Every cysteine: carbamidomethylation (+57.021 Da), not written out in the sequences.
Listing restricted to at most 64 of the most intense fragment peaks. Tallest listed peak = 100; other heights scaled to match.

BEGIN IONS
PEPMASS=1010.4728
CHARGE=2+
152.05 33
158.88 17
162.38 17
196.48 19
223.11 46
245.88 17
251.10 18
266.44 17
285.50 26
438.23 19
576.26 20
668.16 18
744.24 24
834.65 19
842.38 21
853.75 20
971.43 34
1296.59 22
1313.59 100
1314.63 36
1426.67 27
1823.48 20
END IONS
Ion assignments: y4 = 438.23, y9 = 971.43, y12 +NDI = 1313.59, y13 +L = 1426.67, b2 +SY = 251.10, b5-H2O = 576.26, a2 = 223.11
Interpretation: SYETLLNDIESTTDGSFK
Reliability: highly likely, 90%
Mods: none | Elemental formula: C87H134N20O35 | Matched intensity: 45% | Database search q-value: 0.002 | Protein: Methylcrotonoyl-CoA carboxylase subunit alpha, mitochondrial (mccc-1, O45430) | Protein positions: 536-553 | Organism: Caenorhabditis elegans

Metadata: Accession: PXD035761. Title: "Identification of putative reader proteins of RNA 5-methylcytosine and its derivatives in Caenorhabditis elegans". The biological source of the sample is Caenorhabditis elegans. Sample details: material: whole worm lysate, RNA bait pulldown; time: gravid adult; medium: NGM plates with E. coli HB101. Proteins were digested with trypsin. The instrument in this experiment was Q Exactive. Fragment m/z values are singly charged equivalents where a charge could be assigned, and as recorded otherwise.